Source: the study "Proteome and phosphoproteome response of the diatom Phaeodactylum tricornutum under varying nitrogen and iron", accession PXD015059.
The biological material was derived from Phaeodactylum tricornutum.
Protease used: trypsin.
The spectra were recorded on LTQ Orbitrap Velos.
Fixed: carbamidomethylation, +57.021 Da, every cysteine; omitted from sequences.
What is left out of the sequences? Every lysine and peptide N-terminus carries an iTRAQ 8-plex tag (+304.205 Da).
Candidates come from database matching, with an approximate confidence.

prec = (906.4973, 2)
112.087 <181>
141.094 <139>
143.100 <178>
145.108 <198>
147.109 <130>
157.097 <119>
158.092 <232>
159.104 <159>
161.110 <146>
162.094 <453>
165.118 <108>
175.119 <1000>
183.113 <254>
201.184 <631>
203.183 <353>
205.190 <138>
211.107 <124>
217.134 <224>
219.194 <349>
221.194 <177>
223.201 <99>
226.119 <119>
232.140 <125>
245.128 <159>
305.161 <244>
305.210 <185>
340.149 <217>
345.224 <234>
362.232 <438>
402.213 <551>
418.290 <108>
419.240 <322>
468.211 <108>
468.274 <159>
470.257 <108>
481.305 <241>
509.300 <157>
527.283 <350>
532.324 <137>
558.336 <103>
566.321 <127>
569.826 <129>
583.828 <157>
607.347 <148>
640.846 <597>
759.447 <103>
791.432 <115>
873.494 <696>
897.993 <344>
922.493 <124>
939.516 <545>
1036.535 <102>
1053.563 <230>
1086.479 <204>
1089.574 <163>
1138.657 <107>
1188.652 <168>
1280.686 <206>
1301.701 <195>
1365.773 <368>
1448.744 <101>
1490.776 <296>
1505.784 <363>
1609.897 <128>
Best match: YRVTDNINLPFR
Assignment confidence: fairly confident
Modified residues: only the fixed ones | Formula: C75[13C]7H130N23[15N]O22 | Calculated mass: 1810.9997 Da | Precursor error: -10.8 ppm | Matched intensity: 48% | Bonds covered: 9 of 11 | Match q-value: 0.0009 | From protein: MHD domain-containing protein (AP2mu, B7FSB1) | Residues: 269-280 | Protein's organism: Phaeodactylum tricornutum | Stretches of unproven order: T4-D5, P10-F11
Assigned peaks: 175.119: y(1) | 419.240: y(3) | 532.324: y(4) | 759.447: y(6) | 873.494: y(7) | 1089.574: y(9) | 1188.652: y(10) | 468.274: b(1) | 939.516: b(5) | 1053.563: b(6) | 527.283: b(6)(2+) | 583.828: b(7)(2+) | 1280.686: b(8) | 640.846: b(8)(2+) | 158.092: y(1)-NH3 | 305.161: y(2)-NH3 | 402.213: y(3)-NH3 | 607.347: b(2)-NH3 | 922.493: b(5)-NH3 | 1036.535: b(6)-NH3 | 897.993: precursor-NH3(2+) | 217.134: PF-CO internal | 245.128: PF internal | 112.087: R-NH3 immonium | 305.210: intact tag